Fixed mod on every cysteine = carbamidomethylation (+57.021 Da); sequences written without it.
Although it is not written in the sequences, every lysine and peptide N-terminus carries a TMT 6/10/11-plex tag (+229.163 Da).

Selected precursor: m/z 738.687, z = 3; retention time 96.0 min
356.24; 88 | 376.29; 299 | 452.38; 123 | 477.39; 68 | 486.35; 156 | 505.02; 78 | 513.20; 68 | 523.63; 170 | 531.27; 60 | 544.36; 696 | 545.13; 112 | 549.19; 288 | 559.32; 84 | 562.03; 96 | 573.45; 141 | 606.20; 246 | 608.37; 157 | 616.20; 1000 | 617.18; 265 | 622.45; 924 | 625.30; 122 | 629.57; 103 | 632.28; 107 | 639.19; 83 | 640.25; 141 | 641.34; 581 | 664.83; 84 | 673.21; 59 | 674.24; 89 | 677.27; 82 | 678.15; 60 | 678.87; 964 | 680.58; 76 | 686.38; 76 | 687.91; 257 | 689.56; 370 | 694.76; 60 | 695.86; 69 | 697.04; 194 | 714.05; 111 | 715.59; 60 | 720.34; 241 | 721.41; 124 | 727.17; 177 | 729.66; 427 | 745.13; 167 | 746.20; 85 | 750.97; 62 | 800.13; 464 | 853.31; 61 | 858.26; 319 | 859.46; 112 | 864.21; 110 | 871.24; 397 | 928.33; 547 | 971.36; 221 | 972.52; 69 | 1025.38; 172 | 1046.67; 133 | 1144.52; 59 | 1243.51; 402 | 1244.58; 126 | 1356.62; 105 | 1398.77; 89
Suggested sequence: LGADEDS(ph)FVILEPETNR
Certainty: 0.90
Theoretical neutral mass: 2213.0456 Da; Protein's organism: Homo sapiens; Precursor neutral mass: 2213.039 Da
Annotated peaks: 616.20 -> y5; 678.87 -> b10^2+; 622.45 -> b9^2+; 800.13 -> b12^2+; 1243.51 -> b9; 858.26 -> y7; 617.18 -> y5 M+1; 971.36 -> y8; 727.17 -> y6-H2O; 523.63 -> b8-H3PO4^2+; 745.13 -> y6; 486.35 -> y8^2+; 573.45 -> b9-H3PO4^2+; 1244.58 -> b9 M+1; 1356.62 -> b10; 746.20 -> y6 M+1; 686.38 -> b11-H3PO4^2+; 972.52 -> y8 M+1; 750.97 -> b12-H3PO4^2+; 1144.52 -> b8

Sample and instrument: The specimen is from Homo sapiens. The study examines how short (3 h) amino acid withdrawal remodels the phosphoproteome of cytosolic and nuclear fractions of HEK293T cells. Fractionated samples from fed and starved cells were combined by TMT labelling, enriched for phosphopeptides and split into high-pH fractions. The sample: strain: HEK293T; material: cells; extract: phosphopeptide enrichment (Fe-NTA); fraction: 2. Protein cleavage by trypsin. The mass spectrometer used was Orbitrap Fusion Lumos, with CID as the fragmentation method. Expect fragment mass errors of up to 0.5 m/z.